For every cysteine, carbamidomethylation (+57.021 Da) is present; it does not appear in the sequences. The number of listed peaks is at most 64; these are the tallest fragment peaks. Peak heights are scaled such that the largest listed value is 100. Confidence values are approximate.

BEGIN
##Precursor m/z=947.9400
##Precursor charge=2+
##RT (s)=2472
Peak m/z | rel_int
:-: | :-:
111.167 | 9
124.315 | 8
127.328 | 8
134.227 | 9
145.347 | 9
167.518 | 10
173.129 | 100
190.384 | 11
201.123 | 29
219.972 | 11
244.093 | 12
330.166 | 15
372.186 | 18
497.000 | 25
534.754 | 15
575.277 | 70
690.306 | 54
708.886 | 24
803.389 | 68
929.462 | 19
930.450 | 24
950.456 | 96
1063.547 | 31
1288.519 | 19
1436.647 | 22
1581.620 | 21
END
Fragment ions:
575.28  y5
690.31  y6 +D
803.39  y7 +L
950.46  y8 +F
1063.55  y9 +I
201.12  b2 +TV
330.17  b3 +E
372.19  y3-H2O
173.13  a2
244.09  internal DQ
Suggested sequence: TVEEEDQIFLDGQENK picked at isotope +1 (confidence 0.90)
Calculated mass: 1892.8640 Da

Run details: The specimen is from Homo sapiens. The protease here was trypsin. MS/MS fragmentation: HCD.